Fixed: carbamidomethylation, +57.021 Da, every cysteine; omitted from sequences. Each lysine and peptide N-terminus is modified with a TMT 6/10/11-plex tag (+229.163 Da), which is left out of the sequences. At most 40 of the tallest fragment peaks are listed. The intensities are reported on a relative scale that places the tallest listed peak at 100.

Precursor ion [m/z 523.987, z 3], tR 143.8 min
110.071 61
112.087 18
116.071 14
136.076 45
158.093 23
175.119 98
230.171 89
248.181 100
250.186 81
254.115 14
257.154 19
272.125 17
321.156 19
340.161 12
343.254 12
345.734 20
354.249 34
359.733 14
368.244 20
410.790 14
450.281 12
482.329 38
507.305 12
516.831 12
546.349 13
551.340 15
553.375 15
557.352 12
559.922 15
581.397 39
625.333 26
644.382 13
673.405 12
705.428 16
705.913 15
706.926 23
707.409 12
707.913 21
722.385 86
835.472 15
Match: LRVHLPSSIYR, confident, 99%
Mods: only the fixed ones; Molecular formula: C69[13C]4H121N20[15N]O17; Calculated monoisotopic mass: 1568.9354 Da; Matched intensity: 65%; Cleavages seen: 7 of 10; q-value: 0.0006; Protein match: Putative helicase MOV-10 (Mov10, P23249); Observed mass: 1568.939 Da; Residues whose order the peaks leave open: V3-H4, S8-Y10
Fragment assignments: imm(H) at 110.071; imm(R-NH3) at 112.087; imm(Y) at 136.076; y1-NH3 at 158.093; y1 at 175.119; intact tag at 230.171; b2++ at 250.186; int(PSS-H2O) at 254.115; int(PSS) at 272.125; y2-NH3 at 321.156; b1 at 343.254; b4-NH3++ at 359.733; b4++ at 368.244; b2-NH3 at 482.329; b7++ at 516.831; b8-H2O++ at 551.340; b3-NH3 at 581.397; y5 at 625.333; y6 at 722.385; y7 at 835.472

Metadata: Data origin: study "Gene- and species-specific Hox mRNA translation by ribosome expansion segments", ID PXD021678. The biological source of the sample is Mus musculus. Sample details: strain: C3H/10T1/2; material: cell lysate; extract: 4xS1m aptamer RNA pulldown, RNase A eluate. Peptides were produced with trypsin as the protease. Which instrument and fragmentation? LTQ Orbitrap Elite and HCD.